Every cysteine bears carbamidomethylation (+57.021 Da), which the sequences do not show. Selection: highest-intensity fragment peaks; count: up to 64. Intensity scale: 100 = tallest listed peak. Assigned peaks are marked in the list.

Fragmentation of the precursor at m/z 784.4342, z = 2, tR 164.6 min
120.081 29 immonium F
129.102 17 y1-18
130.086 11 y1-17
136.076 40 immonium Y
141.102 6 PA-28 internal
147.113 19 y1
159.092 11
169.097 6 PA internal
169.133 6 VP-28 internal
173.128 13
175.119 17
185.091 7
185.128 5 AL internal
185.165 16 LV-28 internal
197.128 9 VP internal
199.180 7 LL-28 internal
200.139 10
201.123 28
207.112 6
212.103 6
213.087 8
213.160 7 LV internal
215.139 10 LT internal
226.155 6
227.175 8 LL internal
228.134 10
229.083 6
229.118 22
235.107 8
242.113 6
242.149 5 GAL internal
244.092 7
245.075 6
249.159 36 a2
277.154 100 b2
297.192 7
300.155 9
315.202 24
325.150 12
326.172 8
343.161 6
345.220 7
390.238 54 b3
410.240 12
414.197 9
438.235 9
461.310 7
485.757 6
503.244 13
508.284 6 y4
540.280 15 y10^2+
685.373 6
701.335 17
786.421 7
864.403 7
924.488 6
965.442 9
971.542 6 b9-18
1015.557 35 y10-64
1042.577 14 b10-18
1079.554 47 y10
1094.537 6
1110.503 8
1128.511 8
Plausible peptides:
1. YLLVPAFQGALTM[Oxidation]K [0.90]
Modifications: oxidation on M13
Formula: C74H118N16O19S
Calculated monoisotopic mass: 1566.8480 Da
Precursor neutral mass: 1566.854 Da
Order not fixed by the main ion series: Y1-L2, P5-A10, L11-M13

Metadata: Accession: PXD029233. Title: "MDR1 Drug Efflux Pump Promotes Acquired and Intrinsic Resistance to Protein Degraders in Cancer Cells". The biological material was derived from Homo sapiens. The peptides result from digestion with trypsin. These are HCD spectra.